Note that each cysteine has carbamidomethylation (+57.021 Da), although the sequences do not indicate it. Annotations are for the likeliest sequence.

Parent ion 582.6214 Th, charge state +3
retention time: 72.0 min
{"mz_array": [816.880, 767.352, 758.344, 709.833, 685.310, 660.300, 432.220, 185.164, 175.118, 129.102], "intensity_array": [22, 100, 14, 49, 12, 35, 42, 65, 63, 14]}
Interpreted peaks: y1 +R 175.118, y11²⁺ 660.300, y12²⁺ +V 709.833, y13²⁺ +D 767.352, y14²⁺ +V 816.880, y13-H2O²⁺ 758.344, a2 185.164
Sequences that fit: {"IVDVLEM(ox)RPNDASDR": "good"}
Formula: C71H120N22O27S | Error: +0.6 ppm | Bonds covered: 5 of 14 | Protein: Carbonic anhydrase 2 (CAH2, P24258) | Location: 140-154 | Protein's organism: Chlamydomonas reinhardtii | Stretches of unproven order: L5-D14

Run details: The sample comes from Chlamydomonas reinhardtii. Proteolysis: trypsin. The spectra were recorded on Orbitrap Fusion.